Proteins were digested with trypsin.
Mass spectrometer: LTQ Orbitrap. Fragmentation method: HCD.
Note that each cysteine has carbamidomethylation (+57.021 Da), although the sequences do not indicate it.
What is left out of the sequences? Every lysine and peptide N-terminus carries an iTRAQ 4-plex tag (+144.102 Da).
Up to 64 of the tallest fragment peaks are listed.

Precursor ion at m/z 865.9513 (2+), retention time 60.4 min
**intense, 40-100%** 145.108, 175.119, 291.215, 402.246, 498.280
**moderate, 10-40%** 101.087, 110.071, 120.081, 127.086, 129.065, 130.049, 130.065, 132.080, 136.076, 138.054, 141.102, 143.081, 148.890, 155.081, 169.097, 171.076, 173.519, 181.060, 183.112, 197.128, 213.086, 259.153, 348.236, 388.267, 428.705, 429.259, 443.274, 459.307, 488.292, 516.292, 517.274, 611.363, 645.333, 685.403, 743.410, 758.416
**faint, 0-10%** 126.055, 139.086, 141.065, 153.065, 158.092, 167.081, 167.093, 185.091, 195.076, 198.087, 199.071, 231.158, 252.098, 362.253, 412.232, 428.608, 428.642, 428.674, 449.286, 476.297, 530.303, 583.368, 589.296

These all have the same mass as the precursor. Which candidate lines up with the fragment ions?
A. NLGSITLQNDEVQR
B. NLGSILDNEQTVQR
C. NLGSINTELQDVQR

Choice C (NLGSINTELQDVQR).

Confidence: very likely
Matched peaks: 175.119 y1, 402.246 y3, 517.274 y4, 645.333 y5, 758.416 y6, 259.153 b1, 429.259 b3, 516.292 b4, 743.410 b6, 158.092 y1-NH3, 412.232 b3-NH3, 498.280 b4-H2O, 611.363 b5-H2O, 231.158 a1, 488.292 a4, 145.108 intact tag